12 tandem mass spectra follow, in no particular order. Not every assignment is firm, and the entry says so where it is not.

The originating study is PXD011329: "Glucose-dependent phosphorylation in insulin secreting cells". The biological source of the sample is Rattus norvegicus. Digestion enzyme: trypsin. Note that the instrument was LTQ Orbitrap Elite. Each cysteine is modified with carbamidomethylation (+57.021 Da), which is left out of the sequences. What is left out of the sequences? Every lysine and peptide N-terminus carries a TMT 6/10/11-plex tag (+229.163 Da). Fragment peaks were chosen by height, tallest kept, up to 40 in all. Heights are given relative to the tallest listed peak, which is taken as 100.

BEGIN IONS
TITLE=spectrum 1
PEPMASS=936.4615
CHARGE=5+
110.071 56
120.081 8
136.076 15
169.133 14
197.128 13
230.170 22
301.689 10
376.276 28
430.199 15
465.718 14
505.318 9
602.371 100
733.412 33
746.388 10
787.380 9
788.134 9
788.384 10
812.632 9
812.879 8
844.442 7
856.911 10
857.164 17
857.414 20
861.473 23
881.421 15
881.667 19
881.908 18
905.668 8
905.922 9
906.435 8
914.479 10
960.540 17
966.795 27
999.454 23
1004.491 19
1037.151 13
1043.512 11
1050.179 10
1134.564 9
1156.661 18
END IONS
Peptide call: ANTS[Phospho]DLEKDDDAYKTEDSDDIHFEPVVQMPEK
Match probability: 50%
Other contenders: ANT[Phospho]SDLEKDDDAYKTEDSDDIHFEPVVQMPEK - 20%; ANTSDLEKDDDAYKTEDS[Phospho]DDIHFEPVVQMPEK - 10%; ANTSDLEKDDDAYKT[Phospho]EDSDDIHFEPVVQMPEK - 5%
Protein: E3 SUMO-protein ligase RanBP2 (Ranbp2, A0A8I5YC36)
Annotated peaks under the best match: 110.071 = imm H; 120.081 = imm F; 136.076 = imm Y; 169.133 = int PV-28; 197.128 = int PV; 230.170 = cleaved tag; 301.689 = y3(2+); 376.276 = y1; 505.318 = y2; 602.371 = y3; 733.412 = y4; 844.442 = y5-17; 861.473 = y5; 960.540 = y6; 999.454 = b20(3+); 1037.151 = b21(3+); 1156.661 = y8

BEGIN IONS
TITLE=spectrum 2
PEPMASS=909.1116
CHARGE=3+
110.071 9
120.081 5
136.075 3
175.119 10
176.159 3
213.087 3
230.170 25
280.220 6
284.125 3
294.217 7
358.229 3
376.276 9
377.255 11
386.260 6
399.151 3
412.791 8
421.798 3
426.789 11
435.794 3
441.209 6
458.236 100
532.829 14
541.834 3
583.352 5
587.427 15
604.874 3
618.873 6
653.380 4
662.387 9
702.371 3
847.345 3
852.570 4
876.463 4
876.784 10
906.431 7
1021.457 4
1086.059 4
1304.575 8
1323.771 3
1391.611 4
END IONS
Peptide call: KPS[Phospho]VPDTASPADDSFVDPGER
Match probability: 95%
Other contenders: none close
Explained intensity: 76%
Cleavages seen: 7 of 20
Protein: Cytoplasmic protein (Nck1, A0A9K3Y859)
Order not shown by the fragments: P2-A8, P10-D12, S14-D17, P18-E20
Annotated peaks: 120.081 = imm F; 175.119 = y1; 213.087 = int PD; 230.170 = cleaved tag; 284.125 = int PAD; 294.217 = b1(2+); 377.255 = b3-98(2+); 399.151 = int PADD; 426.789 = b4-98(2+); 441.209 = y4-17; 458.236 = y4; 532.829 = b6-98(2+); 583.352 = b7-98(2+); 587.427 = b1; 618.873 = b8-98(2+); 662.387 = b9-98(2+); 702.371 = b9-18(2+); 852.570 = b4-98; 906.431 = y8; 1021.457 = y9; 1304.575 = y12; 1323.771 = b9-98; 1391.611 = y13

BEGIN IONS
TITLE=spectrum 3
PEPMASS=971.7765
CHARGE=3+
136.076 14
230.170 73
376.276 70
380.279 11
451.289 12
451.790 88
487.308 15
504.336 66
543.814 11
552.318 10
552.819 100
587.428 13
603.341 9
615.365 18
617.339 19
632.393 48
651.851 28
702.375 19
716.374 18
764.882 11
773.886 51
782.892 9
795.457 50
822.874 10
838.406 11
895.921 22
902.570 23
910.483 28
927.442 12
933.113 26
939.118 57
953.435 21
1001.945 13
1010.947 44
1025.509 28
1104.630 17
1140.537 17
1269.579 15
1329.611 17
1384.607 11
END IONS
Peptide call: KSLDSDES[Phospho]EDEDDDYQQK
Match probability: 99%
Other contenders: none close
Explained intensity: 87%
Cleavages seen: 13 of 17
Protein: 28 kDa heat- and acid-stable phosphoprotein (Pdap1, Q62785)
Order not shown by the fragments: S2-D4, S5-D6, S8-E9
Annotated peaks: 136.076 = imm Y; 230.170 = cleaved tag; 376.276 = y1; 451.790 = b4(2+); 487.308 = y2-17; 504.336 = y2; 543.814 = b6-18(2+); 552.819 = b6(2+); 587.428 = b1; 615.365 = y3-17; 617.339 = b7(2+); 632.393 = y3; 651.851 = b8-98(2+); 716.374 = b9-98(2+); 773.886 = b10-98(2+); 795.457 = y4; 822.874 = b10(2+); 838.406 = b11-98(2+); 895.921 = b12-98(2+); 902.570 = b4; 910.483 = y5; 939.118 = prec-98(3+); 953.435 = b13-98(2+); 1010.947 = b14-98(2+); 1025.509 = y6; 1104.630 = b6; 1140.537 = y7; 1269.579 = y8; 1384.607 = y9

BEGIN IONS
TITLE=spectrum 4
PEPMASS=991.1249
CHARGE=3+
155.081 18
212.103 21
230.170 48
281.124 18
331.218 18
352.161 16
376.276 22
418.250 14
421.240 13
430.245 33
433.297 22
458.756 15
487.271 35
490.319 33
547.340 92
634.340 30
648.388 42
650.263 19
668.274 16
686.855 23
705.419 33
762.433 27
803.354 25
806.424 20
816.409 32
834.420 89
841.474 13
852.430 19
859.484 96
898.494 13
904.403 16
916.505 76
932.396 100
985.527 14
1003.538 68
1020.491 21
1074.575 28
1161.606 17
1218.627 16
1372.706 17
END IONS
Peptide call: TSS[Phospho]FAEPGGGGGGGGGGPGGSASGPGGTGGGK
Match probability: 95%
Other contenders: TS[Phospho]SFAEPGGGGGGGGGGPGGSASGPGGTGGGK - 5%
Explained intensity: 87%
Cleavages seen: 17 of 31
Protein: Glycogen synthase kinase-3 alpha (Gsk3a, P18265)
Order not shown by the fragments: S3-A5, P7-G17, P18-G19
Annotated peaks under the best match: 155.081 = int PG; 212.103 = int PGG; 230.170 = cleaved tag; 331.218 = b1; 376.276 = y1; 418.250 = b2; 421.240 = y8-18(2+); 430.245 = y8(2+); 433.297 = y2; 458.756 = y9(2+); 487.271 = b3-98; 490.319 = y3; 547.340 = y4; 634.340 = b4-98; 648.388 = y5; 686.855 = y15(2+); 762.433 = y7; 803.354 = b5; 834.420 = b6-98; 841.474 = y8-18; 859.484 = y8; 898.494 = y9-18; 904.403 = a6; 916.505 = y9; 932.396 = b6; 985.527 = y10-18; 1003.538 = y10; 1020.491 = y26(2+); 1074.575 = y11; 1161.606 = y12; 1218.627 = y13; 1372.706 = y15

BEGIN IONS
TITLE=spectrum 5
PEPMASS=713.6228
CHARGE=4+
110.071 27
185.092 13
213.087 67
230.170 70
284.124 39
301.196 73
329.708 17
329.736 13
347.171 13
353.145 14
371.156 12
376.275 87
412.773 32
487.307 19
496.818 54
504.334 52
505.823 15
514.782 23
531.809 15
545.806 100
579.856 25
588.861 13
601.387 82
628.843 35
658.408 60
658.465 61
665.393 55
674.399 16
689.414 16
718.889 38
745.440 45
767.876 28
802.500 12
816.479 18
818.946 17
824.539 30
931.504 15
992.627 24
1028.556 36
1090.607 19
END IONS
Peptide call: AKPS[Phospho]PAPS[Phospho]PTISAPDASGPQK
Match probability: 75%
Other contenders: AKPS[Phospho]PAPSPTIS[Phospho]APDASGPQK - 15%; AKPS[Phospho]PAPSPT[Phospho]ISAPDASGPQK - 5%
Annotated peaks under the best match: 185.092 = int PD-28; 213.087 = int PD; 230.170 = cleaved tag; 284.124 = int APD; 301.196 = y3(2+); 329.708 = y4(2+); 329.736 = b2(2+); 371.156 = int SAPD; 376.275 = y1; 412.773 = b4-98(2+); 487.307 = y2-17; 496.818 = b6-98(2+); 504.334 = y2; 514.782 = y8(2+); 545.806 = b6(2+); 601.387 = y3; 628.843 = b8-98(2+); 658.408 = y4; 658.465 = b2; 745.440 = y5; 767.876 = b10-18(2+); 816.479 = y6; 824.539 = b4-98; 931.504 = y7; 992.627 = b6-98; 1028.556 = y8; 1090.607 = b6

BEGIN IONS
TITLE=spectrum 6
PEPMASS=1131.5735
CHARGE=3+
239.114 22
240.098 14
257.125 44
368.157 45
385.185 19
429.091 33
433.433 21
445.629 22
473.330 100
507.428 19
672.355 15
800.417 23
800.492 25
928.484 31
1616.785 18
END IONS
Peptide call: DAQQQQQQQQQQQQQQQQQAQQPK
Match probability: 60%
Other contenders: none close
Annotated peaks: 257.125 = int QQ; 385.185 = int QQQ; 473.330 = y2; 672.355 = b4; 800.417 = b5; 800.492 = y5; 928.484 = b6

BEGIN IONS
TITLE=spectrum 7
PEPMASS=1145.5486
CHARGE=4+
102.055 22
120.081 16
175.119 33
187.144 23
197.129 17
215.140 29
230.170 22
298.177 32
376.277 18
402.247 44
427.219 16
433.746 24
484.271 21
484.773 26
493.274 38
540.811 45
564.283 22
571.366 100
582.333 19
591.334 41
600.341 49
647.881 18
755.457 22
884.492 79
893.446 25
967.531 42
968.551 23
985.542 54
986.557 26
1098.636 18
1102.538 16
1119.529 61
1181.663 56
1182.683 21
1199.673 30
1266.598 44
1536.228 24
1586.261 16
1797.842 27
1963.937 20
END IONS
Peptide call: VLEPSETLTIVSETPTEVHPEPS[Phospho]PSTMDFPESSTTDVQR
Match probability: 45%
Other contenders: VLEPSETLTIVSET[Phospho]PTEVHPEPSPSTMDFPESSTTDVQR - 15%; VLEPSETLTIVSETPTEVHPEPSPS[Phospho]TMDFPESSTTDVQR - 10%; VLEPSETLTIVS[Phospho]ETPTEVHPEPSPSTMDFPESSTTDVQR - 5%
Annotated peaks under the best match: 102.055 = imm E; 120.081 = imm F; 175.119 = y1; 187.144 = int TL-28; 197.129 = int TL-18; 215.140 = int TL; 230.170 = cleaved tag; 402.247 = y3; 427.219 = int LEPS; 564.283 = int PTEVH; 571.366 = b3; 755.457 = b5; 884.492 = b6; 967.531 = b7-18; 985.542 = b7; 1098.636 = b8; 1119.529 = y10; 1181.663 = b9-18; 1199.673 = b9; 1266.598 = y11

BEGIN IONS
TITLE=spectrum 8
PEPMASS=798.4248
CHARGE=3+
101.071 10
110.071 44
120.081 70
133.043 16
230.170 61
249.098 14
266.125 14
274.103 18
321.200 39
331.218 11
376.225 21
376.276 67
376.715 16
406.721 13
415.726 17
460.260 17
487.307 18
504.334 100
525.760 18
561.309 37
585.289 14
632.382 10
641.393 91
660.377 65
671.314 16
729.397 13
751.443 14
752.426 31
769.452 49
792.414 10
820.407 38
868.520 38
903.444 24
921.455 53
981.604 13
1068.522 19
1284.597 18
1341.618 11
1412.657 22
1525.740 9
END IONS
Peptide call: TETVCTFTDGALVQHQK
Match probability: 99%
Other contenders: none close
Explained intensity: 89%
Cleavages seen: 15 of 16
Protein: Fatty acid-binding protein 5 (Fabp5, P55053)
Order not shown by the fragments: T8-D9
Annotated peaks: 101.071 = imm Q; 110.071 = imm H; 120.081 = imm F; 133.043 = imm C(cam); 230.170 = cleaved tag; 266.125 = int QH; 274.103 = int TDG; 321.200 = y3(2+); 331.218 = b1; 376.276 = y1; 376.715 = y4-17(2+); 460.260 = b2; 487.307 = y2-17; 504.334 = y2; 561.309 = b3; 632.382 = a4; 641.393 = y3; 660.377 = b4; 751.443 = y4-18; 752.426 = y4-17; 769.452 = y4; 792.414 = prec-18(3+); 820.407 = b5; 868.520 = y5; 903.444 = b6-18; 921.455 = b6; 981.604 = y6; 1068.522 = b7; 1284.597 = b9; 1341.618 = b10; 1412.657 = b11; 1525.740 = b12

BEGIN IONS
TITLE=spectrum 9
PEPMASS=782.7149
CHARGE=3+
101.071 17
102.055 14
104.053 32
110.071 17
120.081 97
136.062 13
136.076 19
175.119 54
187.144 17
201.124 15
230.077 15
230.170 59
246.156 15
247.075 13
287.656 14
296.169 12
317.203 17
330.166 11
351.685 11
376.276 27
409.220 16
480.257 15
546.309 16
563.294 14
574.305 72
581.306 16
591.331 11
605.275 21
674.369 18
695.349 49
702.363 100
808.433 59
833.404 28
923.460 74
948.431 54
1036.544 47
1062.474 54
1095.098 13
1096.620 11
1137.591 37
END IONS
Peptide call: SQEQMDNFTLDINTAYAR
Match probability: 99%
Other contenders: none close
Explained intensity: 85%
Cleavages seen: 16 of 17
Protein: MICOS complex subunit Mic60 (Immt, Q3KR86)
Order not shown by the fragments: Q2-E3
Annotated peaks: 101.071 = imm Q; 102.055 = imm E; 104.053 = imm M; 120.081 = imm F; 136.076 = imm Y; 175.119 = y1; 230.077 = int DN; 230.170 = cleaved tag; 246.156 = y2; 247.075 = int MD; 317.203 = b1; 330.166 = int TLD; 409.220 = y3; 480.257 = y4; 546.309 = a3; 563.294 = y5-18; 574.305 = b3; 581.306 = y5; 674.369 = a4; 695.349 = y6; 702.363 = b4; 808.433 = y7; 833.404 = b5; 923.460 = y8; 948.431 = b6; 1036.544 = y9; 1062.474 = b7; 1137.591 = y10

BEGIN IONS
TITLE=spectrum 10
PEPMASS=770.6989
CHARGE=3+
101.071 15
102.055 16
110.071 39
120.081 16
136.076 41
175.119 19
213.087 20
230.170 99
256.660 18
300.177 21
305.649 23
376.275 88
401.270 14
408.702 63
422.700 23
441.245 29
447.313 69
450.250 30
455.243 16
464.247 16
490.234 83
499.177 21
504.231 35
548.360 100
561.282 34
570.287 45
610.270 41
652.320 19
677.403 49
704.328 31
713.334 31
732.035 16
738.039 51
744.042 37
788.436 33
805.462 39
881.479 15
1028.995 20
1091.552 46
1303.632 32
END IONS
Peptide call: GRS[Phospho]SFYPDGGGDQETAK
Match probability: 95%
Other contenders: none close
Explained intensity: 68%
Cleavages seen: 9 of 16
Order not shown by the fragments: G1-S3, S4-F5, P7-D8, G9-D12
Annotated peaks: 101.071 = imm Q; 102.055 = imm E; 120.081 = imm F; 136.076 = imm Y; 213.087 = int PD; 230.170 = cleaved tag; 256.660 = b3-98(2+); 300.177 = b4-98(2+); 305.649 = b3(2+); 376.275 = y1; 422.700 = b5(2+); 447.313 = y2; 455.243 = b6-98(2+); 499.177 = int PDGGGD; 504.231 = b6(2+); 548.360 = y3; 561.282 = b8-98(2+); 610.270 = b8(2+); 652.320 = y11(2+); 677.403 = y4; 704.328 = b12-98(2+); 738.039 = prec-98(3+); 788.436 = y5-17; 805.462 = y5; 1091.552 = y9; 1303.632 = y11

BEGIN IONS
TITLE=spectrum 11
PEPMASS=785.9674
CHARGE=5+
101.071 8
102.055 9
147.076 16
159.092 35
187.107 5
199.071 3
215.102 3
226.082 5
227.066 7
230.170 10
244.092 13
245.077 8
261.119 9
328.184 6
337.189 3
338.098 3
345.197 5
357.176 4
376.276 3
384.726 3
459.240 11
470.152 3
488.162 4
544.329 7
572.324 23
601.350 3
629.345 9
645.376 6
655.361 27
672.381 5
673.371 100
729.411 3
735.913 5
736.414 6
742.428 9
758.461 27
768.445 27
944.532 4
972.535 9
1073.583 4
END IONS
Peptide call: DNLTLWTSDM[Oxidation]QGDGEEQNKEALQDVEDENQ
Match probability: 90%
Other contenders: none close
Explained intensity: 79%
Cleavages seen: 8 of 29
Protein: 14-3-3 protein epsilon (Ywhae, P62260)
Order not shown by the fragments: L5-W6, S8-E28
Annotated peaks: 101.071 = imm Q; 102.055 = imm E; 147.076 = y1; 159.092 = imm W; 187.107 = int DV-28; 215.102 = int DV; 227.066 = int ED-18; 230.170 = cleaved tag; 244.092 = y2-17; 245.077 = int ED; 261.119 = y2; 345.197 = b1; 357.176 = int LQD; 459.240 = b2; 488.162 = y4-17; 544.329 = a3; 572.324 = b3; 601.350 = int NKE; 645.376 = a4; 655.361 = b4-18; 673.371 = b4; 729.411 = int EQNK; 768.445 = b5-18; 972.535 = b6; 1073.583 = b7

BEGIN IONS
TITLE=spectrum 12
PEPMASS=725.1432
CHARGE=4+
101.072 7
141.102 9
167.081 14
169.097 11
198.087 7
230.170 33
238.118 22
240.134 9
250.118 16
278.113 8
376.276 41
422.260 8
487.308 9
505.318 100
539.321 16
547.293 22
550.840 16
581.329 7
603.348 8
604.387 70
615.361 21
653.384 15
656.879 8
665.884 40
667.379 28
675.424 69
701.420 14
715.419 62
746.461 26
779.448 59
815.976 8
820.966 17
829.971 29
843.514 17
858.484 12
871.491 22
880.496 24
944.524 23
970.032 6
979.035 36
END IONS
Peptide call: TSEPVKETVQTTQS[Phospho]PAAVEK
Match probability: 95%
Other contenders: none close
Explained intensity: 81%
Cleavages seen: 15 of 19
Order not shown by the fragments: T1-E3, P4-K6
Annotated peaks: 101.072 = imm Q; 141.102 = int PA-28; 169.097 = int PA; 230.170 = cleaved tag; 240.134 = int PAA; 376.276 = y1; 422.260 = y6(2+); 487.308 = y2-18; 505.318 = y2; 547.293 = b3; 550.840 = b6(2+); 604.387 = y3; 615.361 = b7(2+); 656.879 = b8-18(2+); 665.884 = b8(2+); 675.424 = y4; 715.419 = b9(2+); 746.461 = y5; 779.448 = b10(2+); 820.966 = b11-18(2+); 829.971 = b11(2+); 843.514 = y6; 871.491 = b12-18(2+); 880.496 = b12(2+); 944.524 = b13(2+); 979.035 = b14-98(2+)